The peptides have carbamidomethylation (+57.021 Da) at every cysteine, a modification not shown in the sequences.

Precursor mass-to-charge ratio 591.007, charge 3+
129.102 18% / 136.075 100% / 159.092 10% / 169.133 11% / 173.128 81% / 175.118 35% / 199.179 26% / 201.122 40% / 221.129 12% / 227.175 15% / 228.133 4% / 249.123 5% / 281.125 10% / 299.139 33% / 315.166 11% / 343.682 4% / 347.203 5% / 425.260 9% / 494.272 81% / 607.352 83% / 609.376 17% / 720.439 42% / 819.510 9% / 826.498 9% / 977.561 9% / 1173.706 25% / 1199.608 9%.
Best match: SINPSVPVSAVLIFTAR
Match confidence: confident
Theoretical neutral mass: 1770.0040 Da; Matched intensity: 68%; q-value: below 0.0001; Protein: Lipid/polyisoprenoid-binding YceI-like domain-containing protein (PP_0891, Q88PF9); Measured neutral mass: 1769.999 Da; Residues whose order the peaks leave open: S1-I2, P4-V6, P7-V8, S9-A10, T15-A16
Matched peaks:
173.128 a2
175.118 y1
199.179 int(LI-CO)
201.122 b2
221.129 int(FT-CO)
227.175 int(LI)
228.133 int(IN)
249.123 int(FT)
315.166 b3
347.203 y3
494.272 y4
607.352 y5
720.439 y6
819.510 y7
977.561 y9
1173.706 y11

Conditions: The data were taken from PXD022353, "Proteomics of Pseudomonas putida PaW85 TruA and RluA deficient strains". Source species: Pseudomonas putida KT2440. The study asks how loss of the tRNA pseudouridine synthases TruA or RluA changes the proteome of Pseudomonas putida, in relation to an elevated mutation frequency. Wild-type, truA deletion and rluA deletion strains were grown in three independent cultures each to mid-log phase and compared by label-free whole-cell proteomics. Conditions of this sample: strain: PaW85 (KT2440 isogenic); material: whole cells; genotype: rluA deletion; medium: M9 glucose + casamino acids; time: mid-log phase. Digestion was done with trypsin. Tandem mass spectra were obtained on LTQ Orbitrap XL.